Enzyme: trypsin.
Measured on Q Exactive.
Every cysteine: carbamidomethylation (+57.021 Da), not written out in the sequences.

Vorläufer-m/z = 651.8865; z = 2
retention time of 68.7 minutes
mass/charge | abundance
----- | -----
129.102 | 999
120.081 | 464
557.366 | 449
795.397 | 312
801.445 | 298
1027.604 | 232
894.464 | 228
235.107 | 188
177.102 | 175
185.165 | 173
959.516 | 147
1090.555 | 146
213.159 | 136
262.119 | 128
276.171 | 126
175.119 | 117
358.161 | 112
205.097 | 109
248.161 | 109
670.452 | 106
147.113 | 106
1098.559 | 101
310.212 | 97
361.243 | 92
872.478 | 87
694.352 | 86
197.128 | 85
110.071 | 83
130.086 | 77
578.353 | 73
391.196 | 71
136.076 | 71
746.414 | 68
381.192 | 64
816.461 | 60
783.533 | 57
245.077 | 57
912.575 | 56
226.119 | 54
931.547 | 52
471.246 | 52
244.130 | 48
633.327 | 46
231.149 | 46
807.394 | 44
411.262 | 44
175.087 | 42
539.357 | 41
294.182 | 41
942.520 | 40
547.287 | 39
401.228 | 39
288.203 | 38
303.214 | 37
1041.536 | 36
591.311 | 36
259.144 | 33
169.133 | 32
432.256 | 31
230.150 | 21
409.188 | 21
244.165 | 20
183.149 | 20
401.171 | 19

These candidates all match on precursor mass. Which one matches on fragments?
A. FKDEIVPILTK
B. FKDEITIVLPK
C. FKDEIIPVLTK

Candidate C.

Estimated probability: 0.99
Interpreted peaks: 129.102 is y1-H2O; 120.081 is imm. F; 557.366 is y5; 1027.604 is y9; 276.171 is b2; 358.161 is DEI internal; 248.161 is y2; 670.452 is y6; 147.113 is y1; 310.212 is IPV internal; 361.243 is y3; 130.086 is y1-NH3; 578.353 is y10++; 391.196 is b3; 746.414 is b6; 783.533 is y7; 912.575 is y8; 471.246 is DEII internal; 633.327 is b5; 411.262 is PVLT internal; 539.357 is y5-H2O; 942.520 is b8; 259.144 is b2-NH3; 230.150 is y2-H2O